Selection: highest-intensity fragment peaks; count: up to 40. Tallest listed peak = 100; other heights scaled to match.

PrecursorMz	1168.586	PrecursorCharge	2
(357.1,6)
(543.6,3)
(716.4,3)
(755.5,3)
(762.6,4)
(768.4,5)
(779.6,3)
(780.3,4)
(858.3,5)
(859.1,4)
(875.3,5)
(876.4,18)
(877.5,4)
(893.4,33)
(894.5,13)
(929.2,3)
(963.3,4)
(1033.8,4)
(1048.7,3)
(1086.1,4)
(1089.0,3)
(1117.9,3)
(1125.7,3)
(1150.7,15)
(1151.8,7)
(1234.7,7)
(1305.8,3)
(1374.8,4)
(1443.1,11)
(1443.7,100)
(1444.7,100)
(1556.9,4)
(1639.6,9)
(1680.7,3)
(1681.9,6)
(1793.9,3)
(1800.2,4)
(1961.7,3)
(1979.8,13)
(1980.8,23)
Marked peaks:
mz,ion
357.1,y3
755.5,y7
780.3,b6
875.3,b7-H2O
876.4,b7-NH3
877.5,b7-NH3+i
893.4,b7
894.5,b7+i
1234.7,b10
1443.7,y13
1444.7,y13+i
1556.9,y14
1680.7,b14
1793.9,b15
1800.2,y16
1961.7,b17-H2O
1979.8,b17
Top candidate: DFNC(+57.02)DQIPPFAFEVLSVPLK (confidence 90%)
Molecular formula: C109H162N24O31S; Bond coverage: 8 of 19; Protein match: Ubiquitin carboxyl-terminal hydrolase 15 (UBP15, P50101); Neutral mass: 2335.157 Da; Residues the ladder does not order: D1-C4, D5-Q6, P8-F10, A11-E13, S16-V17, P18-K20

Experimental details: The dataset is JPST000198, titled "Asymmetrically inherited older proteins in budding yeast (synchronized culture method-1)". The sample derives from Saccharomyces cerevisiae. The study looks for older proteins that are asymmetrically kept by budding yeast mother cells during division. Cells were synchronized in G1 with alpha-factor mating pheromone, then grown through one cycle while newly made proteins were labelled with a stable isotope amino acid. Mother and daughter cells were then separated and analysed in three datasets, each split into fractions. The sample: material: mother cells; treatment: alpha-factor synchronization; time: one cell cycle after G1 release; fraction: fraction 1. Proteins were cut into peptides with trypsin. Instrument of acquisition: LTQ Orbitrap. Fragment tolerance: 0.5 m/z.